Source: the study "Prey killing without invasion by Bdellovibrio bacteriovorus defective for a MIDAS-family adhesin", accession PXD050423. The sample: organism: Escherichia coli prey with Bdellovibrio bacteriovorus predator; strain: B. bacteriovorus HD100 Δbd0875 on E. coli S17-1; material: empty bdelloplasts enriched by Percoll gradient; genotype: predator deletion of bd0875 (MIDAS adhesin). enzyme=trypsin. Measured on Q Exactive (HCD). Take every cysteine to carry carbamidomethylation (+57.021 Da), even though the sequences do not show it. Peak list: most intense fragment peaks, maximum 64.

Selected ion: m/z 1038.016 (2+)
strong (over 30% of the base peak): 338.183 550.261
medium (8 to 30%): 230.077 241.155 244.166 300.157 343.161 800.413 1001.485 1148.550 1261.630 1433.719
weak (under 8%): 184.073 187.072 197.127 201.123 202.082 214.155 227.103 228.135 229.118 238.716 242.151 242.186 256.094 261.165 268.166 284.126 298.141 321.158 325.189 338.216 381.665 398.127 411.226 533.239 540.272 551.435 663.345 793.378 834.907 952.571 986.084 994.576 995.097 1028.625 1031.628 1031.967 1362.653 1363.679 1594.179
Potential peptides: {"NDIEGLATLFSNHIPDYR": "99%"}
Modifications: none
Calculated monoisotopic mass: 2074.0120 Da
Explained intensity: 66%
Bonds covered: 10 of 17
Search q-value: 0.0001
Peak identities: y2 = 338.18, y4 = 550.26, y5 = 663.35, y6 = 800.41, y8 = 1001.49, y9 = 1148.55, y10 = 1261.63, y12 = 1433.72, b2 = 230.08, b3 = 343.16, y2-NH3 = 321.16, y4-NH3 = 533.24, a2 = 202.08, int(EG) = 187.07, int(DI-CO) = 201.12, int(DI) = 229.12, int(GLA) = 242.15, int(IEG) = 300.16